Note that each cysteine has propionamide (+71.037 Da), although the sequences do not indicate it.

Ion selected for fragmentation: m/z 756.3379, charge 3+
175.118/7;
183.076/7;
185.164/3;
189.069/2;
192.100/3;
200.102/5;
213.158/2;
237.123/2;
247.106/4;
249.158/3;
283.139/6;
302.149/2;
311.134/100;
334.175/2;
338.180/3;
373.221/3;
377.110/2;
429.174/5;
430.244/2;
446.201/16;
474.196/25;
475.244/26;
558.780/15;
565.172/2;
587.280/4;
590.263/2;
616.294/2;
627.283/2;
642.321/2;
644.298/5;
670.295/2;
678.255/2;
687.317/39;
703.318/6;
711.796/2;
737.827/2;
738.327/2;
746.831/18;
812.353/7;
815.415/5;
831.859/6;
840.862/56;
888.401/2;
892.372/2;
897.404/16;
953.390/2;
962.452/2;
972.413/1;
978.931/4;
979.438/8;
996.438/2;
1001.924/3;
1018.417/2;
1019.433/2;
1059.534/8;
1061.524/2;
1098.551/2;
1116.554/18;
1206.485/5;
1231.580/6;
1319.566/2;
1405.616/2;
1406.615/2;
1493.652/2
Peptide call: [Gln->pyro-Glu]-QAQYLGMSCDGPFKPDHYR
Reliability: 99%
Modified residues: cyclisation to pyroglutamate on the N-terminus
Molecular formula: C100H143N27O30S2
Calculated mass: 2265.9936 Da
Precursor error: -0.7 ppm
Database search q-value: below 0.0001
Protein match: Adenosylhomocysteinase (AHCY, P23526)
Position in protein: 413-431
Organism: Homo sapiens
Precursor neutral mass: 2265.992 Da
Residues the ladder does not order: Q1-A2, P12-F13
Labelled peaks:
- 175.118: y1+
- 183.076: b2+
- 189.069: internal GM
- 200.102: internal AQ
- 283.139: a3+
- 302.149: internal GPF
- 311.134: b3+
- 334.175: internal YLG
- 338.180: y2+
- 373.221: internal PFK
- 377.110: internal SCD
- 430.244: internal GPFK
- 446.201: a4+
- 474.196: b4+
- 475.244: y3+
- 558.780: y9++
- 587.280: b5+
- 590.263: y4+
- 616.294: y10++
- 644.298: b6+
- 670.295: y5-NH3+
- 687.317: y5+
- 703.318: y11++
- 737.827: y12-H2O++
- 738.327: y12-H2O++ isotope
- 746.831: y12++
- 812.353: y13++
- 815.415: y6+
- 831.859: y14-H2O++
- 840.862: y14++
- 888.401: y15-H2O++
- 897.404: y15++
- 978.931: y16++
- 979.438: y16++ isotope
- 1059.534: y8+
- 1098.551: y9-H2O+
- 1116.554: y9+
- 1231.580: y10+
- 1405.616: y11+
- 1406.615: y11+ isotope

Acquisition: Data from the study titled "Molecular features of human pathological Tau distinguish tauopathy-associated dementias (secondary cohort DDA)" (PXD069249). Taxonomy: Homo sapiens. The sample: material: brain tissue, Brodmann area 39; extract: sarkosyl-insoluble fraction; clinical group: Pick's disease. The digesting enzyme was trypsin. MS instrument: Q Exactive HF | fragmentation: HCD.